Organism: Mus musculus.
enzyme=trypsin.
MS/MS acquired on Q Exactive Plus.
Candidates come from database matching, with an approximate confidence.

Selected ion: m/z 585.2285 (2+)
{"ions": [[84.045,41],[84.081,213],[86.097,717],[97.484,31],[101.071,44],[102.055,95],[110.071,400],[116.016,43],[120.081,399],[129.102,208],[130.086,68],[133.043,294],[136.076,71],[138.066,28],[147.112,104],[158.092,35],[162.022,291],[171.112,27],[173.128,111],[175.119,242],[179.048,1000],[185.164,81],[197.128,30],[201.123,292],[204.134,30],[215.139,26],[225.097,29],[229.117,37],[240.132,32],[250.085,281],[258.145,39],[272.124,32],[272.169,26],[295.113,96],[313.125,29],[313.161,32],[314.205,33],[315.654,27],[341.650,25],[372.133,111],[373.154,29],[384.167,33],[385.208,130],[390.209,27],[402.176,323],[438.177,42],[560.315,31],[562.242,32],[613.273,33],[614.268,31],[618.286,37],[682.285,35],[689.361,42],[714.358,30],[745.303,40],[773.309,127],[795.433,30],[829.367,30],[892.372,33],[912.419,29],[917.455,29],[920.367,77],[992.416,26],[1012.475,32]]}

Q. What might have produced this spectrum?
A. {"TYHPNC(cam)FAC(cam)": "98%"}

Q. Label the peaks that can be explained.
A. y1 (179.048), y2 (250.085), b3 (402.176), b5 (613.273), b6 (773.309), b7 (920.367), b3-H2O (384.167), a6 (745.303), a7 (892.372), int(PNC(cam)) (372.133), imm. H (110.071), imm. F (120.081), imm. C(cam) (133.043), imm. Y (136.076)

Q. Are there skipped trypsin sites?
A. Zero missed sites.

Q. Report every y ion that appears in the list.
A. y1 and y2.

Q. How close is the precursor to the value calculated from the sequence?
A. The expected m/z is 585.2288, making the error -0.5 ppm.